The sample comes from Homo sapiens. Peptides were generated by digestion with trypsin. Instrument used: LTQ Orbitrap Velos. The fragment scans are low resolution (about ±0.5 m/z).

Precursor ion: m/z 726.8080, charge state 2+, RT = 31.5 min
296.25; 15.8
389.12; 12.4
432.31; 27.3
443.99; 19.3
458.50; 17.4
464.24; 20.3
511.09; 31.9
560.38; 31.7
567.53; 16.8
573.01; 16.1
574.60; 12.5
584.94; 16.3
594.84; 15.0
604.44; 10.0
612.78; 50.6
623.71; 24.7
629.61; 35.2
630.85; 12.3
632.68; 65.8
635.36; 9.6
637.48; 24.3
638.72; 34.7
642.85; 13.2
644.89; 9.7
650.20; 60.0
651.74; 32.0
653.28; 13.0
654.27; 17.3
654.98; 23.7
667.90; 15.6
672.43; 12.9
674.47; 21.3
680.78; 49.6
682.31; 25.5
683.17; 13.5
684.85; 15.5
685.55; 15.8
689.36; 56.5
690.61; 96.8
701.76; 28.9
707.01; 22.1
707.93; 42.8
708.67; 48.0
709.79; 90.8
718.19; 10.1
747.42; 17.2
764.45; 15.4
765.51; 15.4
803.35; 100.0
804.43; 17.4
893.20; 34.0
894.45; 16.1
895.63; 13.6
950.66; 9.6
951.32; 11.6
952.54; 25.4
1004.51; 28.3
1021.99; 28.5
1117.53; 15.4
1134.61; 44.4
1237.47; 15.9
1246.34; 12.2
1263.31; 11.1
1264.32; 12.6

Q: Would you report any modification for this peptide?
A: Yes, the peptide has carbamidomethylation on C3.

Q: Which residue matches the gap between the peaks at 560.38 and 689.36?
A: The step is 128.98; glutamate (E) has residue mass 129.04 and matches it.

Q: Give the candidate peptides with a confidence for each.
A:
1) DLC[+57.0215]NFNEQLENG, probability 0.99

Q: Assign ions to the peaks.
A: b3 = 389.12, y4 = 432.31, y5 = 560.38, b5 = 650.20, y6 = 689.36, b6 = 764.45, y7 = 803.35, y7 isotope = 804.43, b7 = 893.20, y8 = 950.66, b8-NH3 = 1004.51, b9-NH3 = 1117.53, b9 = 1134.61